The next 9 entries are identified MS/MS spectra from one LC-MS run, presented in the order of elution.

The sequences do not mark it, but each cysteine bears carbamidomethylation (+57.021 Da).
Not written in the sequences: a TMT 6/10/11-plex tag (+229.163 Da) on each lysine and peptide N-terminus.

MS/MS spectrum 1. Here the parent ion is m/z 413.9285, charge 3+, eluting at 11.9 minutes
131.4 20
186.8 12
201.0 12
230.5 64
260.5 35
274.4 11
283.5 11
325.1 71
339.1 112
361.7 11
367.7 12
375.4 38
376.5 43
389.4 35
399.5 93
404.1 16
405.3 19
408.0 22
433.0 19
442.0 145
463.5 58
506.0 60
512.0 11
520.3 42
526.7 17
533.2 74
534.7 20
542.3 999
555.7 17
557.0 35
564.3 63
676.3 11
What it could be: {"IYGLSTK": "fairly high, 90%"}
Mods: only the fixed ones
Ion assignments: 339.1 is y4^2 or b4^2, 408.0 is precursor-H2O^3, 564.3 is y3

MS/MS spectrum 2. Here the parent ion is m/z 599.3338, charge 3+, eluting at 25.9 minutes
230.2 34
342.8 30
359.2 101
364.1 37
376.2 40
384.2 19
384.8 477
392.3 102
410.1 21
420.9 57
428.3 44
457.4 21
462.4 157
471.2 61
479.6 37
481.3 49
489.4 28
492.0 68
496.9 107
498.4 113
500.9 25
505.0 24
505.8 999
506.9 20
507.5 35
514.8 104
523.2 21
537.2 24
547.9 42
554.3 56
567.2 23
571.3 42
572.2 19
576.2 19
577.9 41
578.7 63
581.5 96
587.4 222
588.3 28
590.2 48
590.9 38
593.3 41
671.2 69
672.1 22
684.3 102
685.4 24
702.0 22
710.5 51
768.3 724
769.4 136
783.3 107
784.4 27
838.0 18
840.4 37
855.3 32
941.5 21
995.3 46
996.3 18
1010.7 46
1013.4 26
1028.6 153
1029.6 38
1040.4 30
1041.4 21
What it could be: {"QVNIVGTSPPSQPSR": "high, 99%"}
Mods: only the fixed ones
Ion assignments: 359.2 is y3, 384.8 is y7^2, 392.3 is b5^2, 428.3 is y8^2, 457.4 is b2, 462.4 is b7-H2O^2, 471.2 is b7^2, 498.4 is y10-H2O^2, 505.8 is b8-H2O^2, 514.8 is b8^2, 571.3 is b3, 572.2 is b3 isotope, 671.2 is y6, 672.1 is y6 isotope, 684.3 is b4, 685.4 is b4 isotope, 768.3 is y7, 769.4 is y7 isotope, 783.3 is b5, 784.4 is b5 isotope, 840.4 is b6, 855.3 is y8, 941.5 is b7, 1013.4 is y10, 1028.6 is b8, 1029.6 is b8 isotope

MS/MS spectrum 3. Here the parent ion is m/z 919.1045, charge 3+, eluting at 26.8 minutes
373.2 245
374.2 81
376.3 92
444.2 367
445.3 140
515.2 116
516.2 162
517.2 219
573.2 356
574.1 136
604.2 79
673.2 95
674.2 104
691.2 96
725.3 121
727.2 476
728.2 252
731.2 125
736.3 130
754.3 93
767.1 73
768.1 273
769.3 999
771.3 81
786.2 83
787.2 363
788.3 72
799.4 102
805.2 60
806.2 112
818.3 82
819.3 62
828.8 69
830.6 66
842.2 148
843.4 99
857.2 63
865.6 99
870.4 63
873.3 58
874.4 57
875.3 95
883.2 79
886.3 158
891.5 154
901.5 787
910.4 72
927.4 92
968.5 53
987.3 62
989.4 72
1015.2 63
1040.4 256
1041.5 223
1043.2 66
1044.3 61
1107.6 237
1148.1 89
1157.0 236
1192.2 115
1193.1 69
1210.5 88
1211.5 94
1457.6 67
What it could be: {"TNGAPEQIGLDESGGGGGSDPGEAPTR": "fairly high, 90%"}
Mods: only the fixed ones
Ion assignments: 373.2 is y3, 374.2 is y3 isotope, 444.2 is y4, 445.3 is y4 isotope, 573.2 is y5 or b4, 727.2 is y7, 728.2 is y7 isotope, 771.3 is b13^2 or a6, 799.4 is b6, 828.8 is b15^2, 842.2 is y8, 843.4 is y8 isotope, 910.4 is b7-NH3, 927.4 is b7, 968.5 is y10-H2O, 1015.2 is b20^2, 1040.4 is b8, 1157.0 is b23^2, 1192.2 is b24^2, 1210.5 is b10

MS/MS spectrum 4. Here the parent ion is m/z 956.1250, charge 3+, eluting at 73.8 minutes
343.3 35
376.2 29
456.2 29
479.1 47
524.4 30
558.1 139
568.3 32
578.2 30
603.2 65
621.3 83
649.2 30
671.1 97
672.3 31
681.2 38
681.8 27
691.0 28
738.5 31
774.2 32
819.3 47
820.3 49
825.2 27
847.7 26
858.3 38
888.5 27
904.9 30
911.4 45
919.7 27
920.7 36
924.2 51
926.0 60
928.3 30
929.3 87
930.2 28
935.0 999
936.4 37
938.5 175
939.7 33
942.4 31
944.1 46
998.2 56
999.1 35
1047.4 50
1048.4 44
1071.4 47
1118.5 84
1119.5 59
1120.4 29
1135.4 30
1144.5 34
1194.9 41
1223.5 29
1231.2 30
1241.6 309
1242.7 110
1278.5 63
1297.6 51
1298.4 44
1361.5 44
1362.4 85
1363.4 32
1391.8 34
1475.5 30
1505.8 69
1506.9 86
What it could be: {"ILFTDDIACINPEHCM[Oxidation]LVCGSR": "high, 99%"}
Mods: oxidation on M16
Ion assignments: 456.2 is b2, 479.1 is y4, 578.2 is y5, 603.2 is b3, 681.2 is y11^2, 819.3 is b5, 935.0 is b14^2, 998.2 is y8, 999.1 is y8 isotope, 1047.4 is b7, 1118.5 is b8, 1119.5 is b8 isotope, 1135.4 is y9, 1278.5 is b9, 1361.5 is y11, 1475.5 is y12

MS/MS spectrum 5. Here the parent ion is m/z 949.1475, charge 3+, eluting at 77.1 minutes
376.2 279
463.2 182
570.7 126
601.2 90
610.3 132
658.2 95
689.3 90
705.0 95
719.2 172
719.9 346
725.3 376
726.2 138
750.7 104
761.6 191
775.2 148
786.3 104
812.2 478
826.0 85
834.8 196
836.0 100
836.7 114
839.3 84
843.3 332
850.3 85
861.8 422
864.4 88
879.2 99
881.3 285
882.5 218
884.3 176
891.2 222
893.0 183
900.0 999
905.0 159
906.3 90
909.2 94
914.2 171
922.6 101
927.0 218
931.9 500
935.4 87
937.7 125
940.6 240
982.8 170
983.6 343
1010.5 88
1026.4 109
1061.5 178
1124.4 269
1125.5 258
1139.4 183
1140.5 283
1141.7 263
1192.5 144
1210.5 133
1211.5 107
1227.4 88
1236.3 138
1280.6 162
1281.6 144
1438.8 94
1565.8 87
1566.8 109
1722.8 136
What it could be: {"MTCQEFIANLQGVNEGVDFSK": "high, 99%"}
Mods: only the fixed ones
Ion assignments: 376.2 is y1, 463.2 is y2, 610.3 is y3, 705.0 is y11^2, 719.2 is b10^2, 725.3 is y4, 726.2 is y4 isotope, 761.6 is y12^2, 812.2 is b12^2, 861.8 is b13^2, 864.4 is y6-NH3, 879.2 is b5, 881.3 is y6, 982.8 is b15^2, 1010.5 is y7, 1026.4 is b6, 1124.4 is y8, 1139.4 is b7, 1192.5 is y19^2 or b8-H2O, 1210.5 is b8, 1211.5 is b8 isotope, 1280.6 is y10, 1281.6 is y10 isotope, 1565.8 is b11

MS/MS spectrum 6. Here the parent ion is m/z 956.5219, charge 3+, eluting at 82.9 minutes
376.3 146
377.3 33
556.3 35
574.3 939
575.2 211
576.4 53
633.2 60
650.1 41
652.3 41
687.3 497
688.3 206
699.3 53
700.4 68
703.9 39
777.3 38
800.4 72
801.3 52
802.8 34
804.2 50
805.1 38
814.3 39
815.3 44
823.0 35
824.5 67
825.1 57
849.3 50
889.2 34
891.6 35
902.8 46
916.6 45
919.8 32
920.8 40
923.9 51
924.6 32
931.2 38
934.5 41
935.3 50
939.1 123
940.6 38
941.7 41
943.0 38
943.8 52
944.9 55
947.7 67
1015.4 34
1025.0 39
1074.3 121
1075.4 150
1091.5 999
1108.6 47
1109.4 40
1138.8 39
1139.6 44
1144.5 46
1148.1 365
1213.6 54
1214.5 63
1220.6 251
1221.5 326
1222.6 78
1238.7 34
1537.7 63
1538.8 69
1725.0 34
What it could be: {"FTIADSDQLPGYSVETNILPTK": "high, 99%"}
Mods: only the fixed ones
Ion assignments: 376.3 is y1, 556.3 is y3-H2O, 574.3 is y3, 575.2 is y3 isotope, 687.3 is y4, 688.3 is y4 isotope, 777.3 is b5, 800.4 is y5, 824.5 is y13^2, 944.9 is y15^2, 1015.4 is y7, 1091.5 is b18^2, 1144.5 is y8, 1148.1 is b19^2, 1220.6 is b9, 1537.7 is b12, 1538.8 is b12 isotope

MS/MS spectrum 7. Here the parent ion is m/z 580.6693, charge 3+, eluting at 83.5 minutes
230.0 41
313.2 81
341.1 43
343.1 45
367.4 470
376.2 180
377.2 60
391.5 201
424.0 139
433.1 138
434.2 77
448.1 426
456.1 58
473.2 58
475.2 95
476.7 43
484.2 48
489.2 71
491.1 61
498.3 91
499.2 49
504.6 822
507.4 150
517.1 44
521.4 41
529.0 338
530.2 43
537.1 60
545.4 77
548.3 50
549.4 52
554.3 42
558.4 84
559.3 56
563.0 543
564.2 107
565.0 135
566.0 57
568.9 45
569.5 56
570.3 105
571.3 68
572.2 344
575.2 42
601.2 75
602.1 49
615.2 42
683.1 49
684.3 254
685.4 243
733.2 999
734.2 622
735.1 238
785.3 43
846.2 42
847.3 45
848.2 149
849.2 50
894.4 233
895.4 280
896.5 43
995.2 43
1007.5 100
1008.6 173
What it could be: {"VLEIPLLPENSMR": "fairly high, 90%"}
Mods: only the fixed ones
Ion assignments: 367.4 is y6^2, 424.0 is y7^2, 448.1 is b6^2, 504.6 is b7^2, 529.0 is y9^2, 684.3 is b4, 733.2 is y6, 734.2 is y6 isotope, 846.2 is y7, 894.4 is b6, 1007.5 is b7

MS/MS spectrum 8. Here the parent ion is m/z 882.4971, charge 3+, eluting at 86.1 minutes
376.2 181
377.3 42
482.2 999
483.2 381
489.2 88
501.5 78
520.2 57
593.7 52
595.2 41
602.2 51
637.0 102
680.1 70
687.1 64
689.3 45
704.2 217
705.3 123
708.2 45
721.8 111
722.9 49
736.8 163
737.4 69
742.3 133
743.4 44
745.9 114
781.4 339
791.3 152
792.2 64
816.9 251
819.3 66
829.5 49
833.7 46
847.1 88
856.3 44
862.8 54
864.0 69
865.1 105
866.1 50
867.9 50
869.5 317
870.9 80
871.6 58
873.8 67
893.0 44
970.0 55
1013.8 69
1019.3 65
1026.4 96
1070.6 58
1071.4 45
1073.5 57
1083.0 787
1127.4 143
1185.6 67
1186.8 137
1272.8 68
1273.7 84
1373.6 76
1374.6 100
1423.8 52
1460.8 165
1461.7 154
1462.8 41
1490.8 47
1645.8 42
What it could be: {"DNLGISTDNLTSPSPPVLIPPLR": "fairly high, 90%"}
Mods: only the fixed ones
Ion assignments: 482.2 is y4, 483.2 is y4 isotope, 501.5 is y9^2, 595.2 is y5, 637.0 is y12^2, 721.8 is b12-H2O^2, 742.3 is b5, 743.4 is b5 isotope, 829.5 is b6, 871.6 is b15^2, 1026.4 is b18^2, 1070.6 is y10-H2O, 1071.4 is y10-H2O isotope, 1073.5 is b19-H2O^2, 1083.0 is b19^2, 1185.6 is y11, 1460.8 is b12, 1461.7 is b12 isotope

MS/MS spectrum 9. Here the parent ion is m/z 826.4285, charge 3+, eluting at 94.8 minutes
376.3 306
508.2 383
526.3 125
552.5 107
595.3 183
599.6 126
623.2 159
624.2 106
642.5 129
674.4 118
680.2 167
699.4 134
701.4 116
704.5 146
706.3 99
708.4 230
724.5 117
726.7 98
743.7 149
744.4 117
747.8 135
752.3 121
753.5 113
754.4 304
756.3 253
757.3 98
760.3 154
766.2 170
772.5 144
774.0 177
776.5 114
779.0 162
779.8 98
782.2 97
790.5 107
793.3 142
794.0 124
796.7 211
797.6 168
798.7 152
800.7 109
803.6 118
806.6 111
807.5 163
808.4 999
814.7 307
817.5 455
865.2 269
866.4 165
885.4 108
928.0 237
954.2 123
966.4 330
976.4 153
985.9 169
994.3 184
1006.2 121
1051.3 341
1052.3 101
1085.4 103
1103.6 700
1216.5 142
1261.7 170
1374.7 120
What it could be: {"DSYIASQGPLLHTIEDFWR": "high, 99%"}
Mods: only the fixed ones
Ion assignments: 508.2 is y3, 595.3 is b3, 623.2 is y4, 708.4 is b4, 752.3 is y5, 756.3 is b12^2, 806.6 is y13^2, 865.2 is y6, 885.4 is y15^2, 928.0 is b15^2, 966.4 is y7, 976.4 is b7-H2O or b16-H2O^2, 985.9 is b16^2, 994.3 is b7, 1051.3 is b8, 1052.3 is b8 isotope, 1085.4 is y8-H2O, 1103.6 is y8, 1216.5 is y9, 1261.7 is b10, 1374.7 is b11

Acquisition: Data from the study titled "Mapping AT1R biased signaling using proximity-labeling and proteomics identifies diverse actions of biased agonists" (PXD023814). The analysed material came from Homo sapiens. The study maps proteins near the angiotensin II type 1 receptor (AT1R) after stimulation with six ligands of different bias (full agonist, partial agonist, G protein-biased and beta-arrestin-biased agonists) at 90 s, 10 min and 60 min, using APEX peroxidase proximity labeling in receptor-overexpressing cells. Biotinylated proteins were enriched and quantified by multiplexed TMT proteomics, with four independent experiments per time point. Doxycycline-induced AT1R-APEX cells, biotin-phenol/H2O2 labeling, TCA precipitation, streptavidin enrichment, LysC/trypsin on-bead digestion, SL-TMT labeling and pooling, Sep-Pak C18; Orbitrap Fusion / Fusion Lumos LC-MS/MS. Experimental condition: material: cells (streptavidin-enriched proximity-labeled proteins); genotype: doxycycline-inducible AT1R-APEX overexpression; extract: biotin-streptavidin enrichment; method: TMT multiplexed labeling, Orbitrap. Protease used: trypsin. Spectra were acquired by CID fragmentation. Fragment m/z values are accurate only to about 0.5.